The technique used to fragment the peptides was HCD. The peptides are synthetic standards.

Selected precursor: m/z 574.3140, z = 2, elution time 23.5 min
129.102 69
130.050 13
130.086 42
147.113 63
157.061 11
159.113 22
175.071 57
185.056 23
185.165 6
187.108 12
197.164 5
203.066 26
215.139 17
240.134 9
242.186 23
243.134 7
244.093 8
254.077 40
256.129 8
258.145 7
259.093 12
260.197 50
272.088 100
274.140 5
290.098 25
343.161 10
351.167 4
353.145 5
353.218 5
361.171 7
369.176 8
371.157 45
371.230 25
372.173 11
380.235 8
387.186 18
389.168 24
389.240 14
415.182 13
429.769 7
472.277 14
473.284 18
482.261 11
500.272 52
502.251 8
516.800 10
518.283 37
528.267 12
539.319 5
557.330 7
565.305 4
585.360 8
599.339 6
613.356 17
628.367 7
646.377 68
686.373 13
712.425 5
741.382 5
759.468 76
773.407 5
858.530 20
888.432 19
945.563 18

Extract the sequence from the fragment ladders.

The precursor has m/z 574.3140 and charge 2+, which gives a neutral mass of 1146.613 Da.

y fragments, read from the C-terminus, starting with one water and one proton (19.018):
y1 147.113: +128.095 = K
y2 260.197: +113.084 = L/I
y3 389.240: +129.043 = E
y4 518.283: +129.043 = E
y5 646.377: +128.094 = K
y6 759.468: +113.091 = L/I
y7 858.530: +99.062 = V
y8 945.563: +87.033 = S
MH+ exceeds the last y ion by 202.06, corresponding to possibly A + M, or D + S

Stepping through the b ions from the N-terminus, beginning from a proton (1.007):
b2 203.066: +202.059 = possibly A + M, or D + S
b3 290.098: +87.032 = S
b4 389.168: +99.070 = V
b5 502.251: +113.083 = L/I
b 888.432: +386.181 = an unassigned stretch
Last b ion to whole peptide (MH+, less water): 241.18 = possibly K + L/I

Sequence with mass gaps: [202.059]SVLKEELK. Leu and Ile weigh the same, so both are written L.

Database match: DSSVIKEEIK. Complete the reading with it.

DS weighs 202.059, for the gap of 202.059.
Peptide mass: 1146.613 Da (calculated).

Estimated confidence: 0.99
Annotated peaks:
- 147.113: y1
- 260.197: y2
- 389.240: y3
- 518.283: y4
- 646.377: y5
- 759.468: y6
- 380.235: y6 2+
- 858.530: y7
- 429.769: y7 2+
- 945.563: y8
- 473.284: y8 2+
- 516.800: y9 2+
- 203.066: b2
- 290.098: b3
- 389.168: b4
- 502.251: b5
- 888.432: b8
- 129.102: y1-H2O
- 130.086: y1-NH3
- 242.186: y2-H2O
- 371.230: y3-H2O
- 500.272: y4-H2O
- 628.367: y5-H2O
- 185.056: b2-H2O
- 272.088: b3-H2O
- 371.157: b4-H2O
- 741.382: b7-H2O
- 175.071: a2
- 361.171: a4
- 565.305: parent-H2O 2+
- 159.113: int. SV-CO
- 187.108: int. SV
- 215.139: int. EI-CO
- 240.134: int. KE-H2O
- 243.134: int. EI
- 256.129: int. SSV-H2O
- 258.145: int. KE
- 259.093: int. EE
- 274.140: int. SSV
- 369.176: int. KEE-H2O
- 387.186: int. KEE